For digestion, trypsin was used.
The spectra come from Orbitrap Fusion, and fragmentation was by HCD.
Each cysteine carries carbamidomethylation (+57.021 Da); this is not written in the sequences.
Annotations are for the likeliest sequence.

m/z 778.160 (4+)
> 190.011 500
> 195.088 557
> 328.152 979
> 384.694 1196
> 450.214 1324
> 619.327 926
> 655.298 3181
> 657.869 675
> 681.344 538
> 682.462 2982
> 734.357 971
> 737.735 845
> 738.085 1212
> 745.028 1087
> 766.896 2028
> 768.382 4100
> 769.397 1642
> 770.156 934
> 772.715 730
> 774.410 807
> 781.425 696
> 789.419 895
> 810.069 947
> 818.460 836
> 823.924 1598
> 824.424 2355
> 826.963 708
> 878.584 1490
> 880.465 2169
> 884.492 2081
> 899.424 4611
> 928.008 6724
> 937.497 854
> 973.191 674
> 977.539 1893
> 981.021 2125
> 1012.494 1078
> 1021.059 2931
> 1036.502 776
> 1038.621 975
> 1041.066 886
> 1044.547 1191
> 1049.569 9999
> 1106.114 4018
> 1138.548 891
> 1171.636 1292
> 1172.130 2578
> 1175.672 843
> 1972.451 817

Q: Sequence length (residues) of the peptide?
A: 29 residues long.

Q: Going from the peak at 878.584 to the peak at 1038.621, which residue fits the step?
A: The gap comes to 160.037. The residue that fits is cysteine (C) with carbamidomethylation, residue mass 160.031.

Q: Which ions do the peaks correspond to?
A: 682.46: y(6); 878.58: y(8) +PV; 1038.62: y(9) +C; 1175.67: y(10) +H; 884.49: y(15)^2; 928.01: y(16)^2 +S; 977.54: y(17)^2 +V; 1021.06: y(18)^2 +S; 1049.57: y(19)^2 +G; 1106.11: y(20)^2 +L; 737.74: y(20)^3; 1171.64: y(21)^2 +M; 781.43: y(21)^3; 195.09: b(2) +GH; 655.30: b(7); 328.15: b(7)^2; 768.38: b(8) +L; 384.69: b(8)^2; 899.42: b(9) +M; 450.21: b(9)^2; 1012.49: b(10) +L; 1036.50: b(20)^2; 810.07: b(23)^3 +CPV; 818.46: y(14)-NH3^2; 1041.07: y(19)-NH3^2; 1138.55: b(12)-H2O; 1172.13: y(21)^2 M+1

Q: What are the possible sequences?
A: GHGGFQALMLGSVSDQLVHHCPVPVVIVR - 99%

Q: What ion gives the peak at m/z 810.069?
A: The peak at m/z 810.069 belongs to b(23)^3, i.e. the first 23 residues (GHGGFQALMLGSVSDQLVHHCPV), charge 3+.

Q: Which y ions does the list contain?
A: y6, y8, y9, y10, y15, y16, y17, y18, y19, y20 and y21.

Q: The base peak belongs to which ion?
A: m/z 1049.569 is identified as y(19)^2, representing the last 19 residues (GSVSDQLVHHCPVPVVIVR), charge 2+.

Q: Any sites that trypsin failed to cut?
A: The peptide contains none.